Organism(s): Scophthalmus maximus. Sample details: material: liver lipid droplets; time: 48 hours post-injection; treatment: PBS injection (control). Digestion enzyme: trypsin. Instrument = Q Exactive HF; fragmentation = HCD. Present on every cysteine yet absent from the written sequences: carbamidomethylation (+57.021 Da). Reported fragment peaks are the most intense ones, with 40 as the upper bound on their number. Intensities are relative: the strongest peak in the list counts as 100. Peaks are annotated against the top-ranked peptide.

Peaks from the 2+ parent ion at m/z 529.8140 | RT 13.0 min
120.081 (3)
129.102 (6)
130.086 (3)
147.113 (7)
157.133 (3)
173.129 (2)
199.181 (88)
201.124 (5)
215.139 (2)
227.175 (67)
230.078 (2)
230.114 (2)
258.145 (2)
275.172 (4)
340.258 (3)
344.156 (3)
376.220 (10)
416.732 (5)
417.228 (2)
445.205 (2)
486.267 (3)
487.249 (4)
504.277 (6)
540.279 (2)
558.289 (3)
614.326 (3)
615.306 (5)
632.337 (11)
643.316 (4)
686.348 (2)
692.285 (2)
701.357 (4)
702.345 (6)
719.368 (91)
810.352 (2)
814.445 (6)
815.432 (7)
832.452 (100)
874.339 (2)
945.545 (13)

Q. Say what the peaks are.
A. y1 at 147.113; y2 at 275.172; y3 at 376.220; y4 at 504.277; y5 at 632.337; y6 at 719.368; y7 at 832.452; y7++ at 416.732; y8 at 945.545; b2 at 227.175; b3 at 340.258; y1-H2O at 129.102; y1-NH3 at 130.086; y2-NH3 at 258.145; y4-H2O at 486.267; y4-NH3 at 487.249; y5-H2O at 614.326; y5-NH3 at 615.306; y6-H2O at 701.357; y6-NH3 at 702.345; y7-H2O at 814.445; y7-NH3 at 815.432; a2 at 199.181; int(IS-CO) at 173.129; int(IS) at 201.124; int(QT) at 230.114; int(SQQ) at 344.156; int(SQQT) at 445.205

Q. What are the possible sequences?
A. LLISQQTQK
Confidence in the match: 0.99

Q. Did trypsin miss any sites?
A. None.

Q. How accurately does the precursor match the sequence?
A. The mass error is +0.3 ppm, as the calculated m/z is 529.8139.

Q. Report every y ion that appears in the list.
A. y1, y2, y3, y4, y5, y6, y7 and y8.

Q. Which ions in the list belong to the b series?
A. b2 and b3.